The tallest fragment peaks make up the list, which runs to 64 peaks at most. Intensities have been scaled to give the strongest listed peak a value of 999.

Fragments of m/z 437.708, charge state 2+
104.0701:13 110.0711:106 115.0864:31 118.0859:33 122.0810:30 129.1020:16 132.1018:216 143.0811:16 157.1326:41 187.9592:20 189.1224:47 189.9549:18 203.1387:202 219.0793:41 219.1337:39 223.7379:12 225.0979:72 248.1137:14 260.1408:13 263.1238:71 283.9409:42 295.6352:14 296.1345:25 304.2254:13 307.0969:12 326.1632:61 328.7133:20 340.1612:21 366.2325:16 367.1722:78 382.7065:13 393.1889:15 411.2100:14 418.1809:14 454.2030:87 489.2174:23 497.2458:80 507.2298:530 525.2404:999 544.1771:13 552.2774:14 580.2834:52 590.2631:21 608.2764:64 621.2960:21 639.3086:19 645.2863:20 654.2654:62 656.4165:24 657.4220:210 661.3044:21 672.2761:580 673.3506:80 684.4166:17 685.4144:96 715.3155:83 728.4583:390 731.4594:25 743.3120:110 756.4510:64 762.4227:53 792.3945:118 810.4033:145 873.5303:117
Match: HSAASAM(+15.99)AL
P(correct): 0.99
Runners-up: none found
Monoisotopic mass: 873.4015 Da
Intensity explained: 64%
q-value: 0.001
From protein: Muscleblind-like protein 3 (MBNL3, Q9NUK0)
Position in protein: 251-259
Taxon: Homo sapiens
Neutral mass: 873.401 Da
Order not fixed by the main ion series: H1-S2
Peak identities:
104.0701 13 unknown
110.0711 106 immonium H
115.0864 31 int AA-CO
118.0859 33 unknown
122.0810 30 unknown
129.1020 16 unknown
132.1018 216 y1
143.0811 16 int AA
157.1326 41 unknown
187.9592 20 unknown
189.1224 47 unknown
189.9549 18 unknown
203.1387 202 y2
219.0793 41 int AM(+15.99)
219.1337 39 unknown
223.7379 12 unknown
225.0979 72 b2
248.1137 14 unknown
260.1408 13 unknown
263.1238 71 b6^2
283.9409 42 unknown
295.6352 14 unknown
296.1345 25 b3
304.2254 13 unknown
307.0969 12 unknown
326.1632 61 unknown
328.7133 20 unknown
340.1612 21 unknown
366.2325 16 unknown
367.1722 78 b4
382.7065 13 unknown
393.1889 15 unknown
411.2100 14 unknown
418.1809 14 unknown
454.2030 87 b5
489.2174 23 unknown
497.2458 80 a6
507.2298 530 b6-H2O
525.2404 999 b6
544.1771 13 unknown
552.2774 14 unknown
580.2834 52 unknown
590.2631 21 unknown
608.2764 64 b7-CH4SO
621.2960 21 unknown
639.3086 19 unknown
645.2863 20 unknown
654.2654 62 b7-H2O
656.4165 24 unknown
657.4220 210 unknown
661.3044 21 unknown
672.2761 580 b7
673.3506 80 y8-CH4SO
684.4166 17 unknown
685.4144 96 unknown
715.3155 83 a8
728.4583 390 unknown
731.4594 25 unknown
743.3120 110 b8
756.4510 64 unknown
762.4227 53 unknown
792.3945 118 unknown
810.4033 145 unknown
873.5303 117 unknown

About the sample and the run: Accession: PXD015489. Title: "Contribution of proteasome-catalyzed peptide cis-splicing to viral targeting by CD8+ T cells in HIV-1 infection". The biological material was derived from Homo sapiens. The sample: strain: CD4.221 HLA-C*03:03 transfectant; material: B cell line cells; treatment: HIV-1 NL4-3 infection; extract: HLA class I-bound peptides (W6/32 immunoprecipitation). Prep note: protease digestion skipped. The peptides were measured on Orbitrap Fusion Lumos.